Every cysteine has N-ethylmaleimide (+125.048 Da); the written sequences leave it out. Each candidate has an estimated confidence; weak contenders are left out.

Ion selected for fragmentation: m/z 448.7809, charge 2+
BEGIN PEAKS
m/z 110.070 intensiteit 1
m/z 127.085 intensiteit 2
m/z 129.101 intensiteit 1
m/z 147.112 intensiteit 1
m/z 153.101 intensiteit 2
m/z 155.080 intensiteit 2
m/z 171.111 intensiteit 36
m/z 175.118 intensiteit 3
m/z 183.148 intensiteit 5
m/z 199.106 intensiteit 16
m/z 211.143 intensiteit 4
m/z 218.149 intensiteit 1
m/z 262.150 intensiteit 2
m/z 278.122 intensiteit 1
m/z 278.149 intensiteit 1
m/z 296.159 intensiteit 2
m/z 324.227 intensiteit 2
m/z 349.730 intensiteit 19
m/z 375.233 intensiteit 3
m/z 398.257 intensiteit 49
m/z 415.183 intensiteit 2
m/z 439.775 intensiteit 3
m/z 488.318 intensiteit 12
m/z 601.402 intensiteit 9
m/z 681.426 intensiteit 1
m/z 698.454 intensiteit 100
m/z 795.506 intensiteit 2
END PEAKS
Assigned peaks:
- y1 +R, 175.118
- y2 +S, 262.150
- y3 +L, 375.233
- y4 +L, 488.318
- y5 +I, 601.402
- y6 +P, 698.454
- y6(2+), 349.730
- y7 +P, 795.506
- y7(2+), 398.257
- b2 +TP, 199.106
- b3 +P, 296.159
- y6-NH3, 681.426
- b3-H2O, 278.149
- a2, 171.111
- parent-H2O(2+), 439.775
- int PI-CO, 183.148
- int PI, 211.143
- int PIL, 324.227
Best match: TPPILLSR
Posterior probability: 0.99
Competing matches: none in contention
Modifications: none; Formula: C41H73N11O11; Monoisotopic mass: 895.5491 Da; Precursor error: -2.1 ppm; Share of listed intensity explained: 95%; Backbone bonds with an ion: 7 of 7; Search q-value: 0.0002; From protein: Sperm nuclear basic protein PL-I isoform PLIb (FGENESH: predicted gene_1.677, A0A0K3CCE6); Protein positions: 126-133; Species: Rhodotorula toruloides

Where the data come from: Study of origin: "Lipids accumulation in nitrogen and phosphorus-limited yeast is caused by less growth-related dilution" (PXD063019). Species in the dataset: Yarrowia lipolytica and Rhodotorula toruloides. The sample: strain: IFO0880; material: cells; method: label-free data-dependent acquisition, Orbitrap Fusion Lumos. Digestion: trypsin. Fragmentation was done with HCD.